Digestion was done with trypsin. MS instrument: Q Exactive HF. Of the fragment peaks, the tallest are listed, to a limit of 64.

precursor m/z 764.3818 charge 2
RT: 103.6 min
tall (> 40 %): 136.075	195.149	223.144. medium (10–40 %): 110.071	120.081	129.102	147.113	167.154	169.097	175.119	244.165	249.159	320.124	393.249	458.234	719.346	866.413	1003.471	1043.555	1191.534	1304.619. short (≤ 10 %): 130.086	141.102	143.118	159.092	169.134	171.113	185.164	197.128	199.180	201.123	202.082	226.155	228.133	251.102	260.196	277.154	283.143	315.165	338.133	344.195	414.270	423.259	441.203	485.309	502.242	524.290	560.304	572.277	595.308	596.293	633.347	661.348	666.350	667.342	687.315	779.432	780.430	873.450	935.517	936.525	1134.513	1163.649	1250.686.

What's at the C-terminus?
Residue: lysine (K).

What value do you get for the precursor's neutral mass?
The neutral mass is 1526.749 Da, from (m/z − 1.00728) × 2.

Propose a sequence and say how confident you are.
* SSYFGIC[Carbamidomethyl]DLAGLPK [firm, 99%]

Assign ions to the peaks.
imm(F) (120.081), y1-H2O+ (129.102), y1-NH3+ (130.086), imm(Y) (136.075), y1+ (147.113), y2-H2O+ (226.155), y2+ (244.165), b3-H2O+ (320.124), b3+ (338.133), y4+ (414.270), y5+ (485.309), y8+ (873.450), y10+ (1043.555)